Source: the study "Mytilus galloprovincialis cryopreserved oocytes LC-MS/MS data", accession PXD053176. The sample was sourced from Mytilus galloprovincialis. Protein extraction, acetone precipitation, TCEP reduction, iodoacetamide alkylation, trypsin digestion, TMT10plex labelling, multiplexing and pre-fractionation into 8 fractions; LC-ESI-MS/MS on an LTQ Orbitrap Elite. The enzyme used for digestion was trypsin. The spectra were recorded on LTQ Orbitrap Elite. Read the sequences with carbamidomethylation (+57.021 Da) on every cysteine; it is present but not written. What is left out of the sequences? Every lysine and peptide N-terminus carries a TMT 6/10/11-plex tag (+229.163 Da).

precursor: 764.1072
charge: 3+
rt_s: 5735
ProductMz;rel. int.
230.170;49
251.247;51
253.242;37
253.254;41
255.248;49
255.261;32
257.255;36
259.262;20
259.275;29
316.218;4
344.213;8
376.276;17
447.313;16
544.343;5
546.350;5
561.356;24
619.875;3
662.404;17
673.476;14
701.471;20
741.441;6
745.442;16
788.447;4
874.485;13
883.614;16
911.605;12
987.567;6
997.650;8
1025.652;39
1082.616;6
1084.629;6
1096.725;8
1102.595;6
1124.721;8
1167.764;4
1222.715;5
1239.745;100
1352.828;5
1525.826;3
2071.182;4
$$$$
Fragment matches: 230.170 tag ion, 316.218 a_1, 344.213 b_1, 376.276 y_1, 447.313 y_2, 561.356 y_3, 662.404 y_4, 673.476 a_2, 701.471 b_2, 741.441 b_9^2, 745.442 y_5-64, 874.485 y_6-64, 883.614 a_4, 911.605 b_4, 987.567 y_7-64, 997.650 a_5, 1025.652 b_5, 1096.725 a_6, 1102.595 y_8-64, 1124.721 b_6, 1222.715 b_7-17, 1239.745 b_7, 1352.828 b_8
Sequence: NKPINVDIEM[Oxidation]TNAK (confident, 99%)
Modifications: oxidation on M10; Elemental formula: C91[13C]12H175N22[15N]3O30S; Precursor error: +1.2 ppm; Matched intensity: 55%; Bonds covered: 12 of 13; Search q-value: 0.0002; Protein match: Vitellinogen open beta-sheet domain-containing protein (MGAL_10B011716, A0A8B6HL13); Organism: Mytilus galloprovincialis; Precursor neutral mass: 2289.300 Da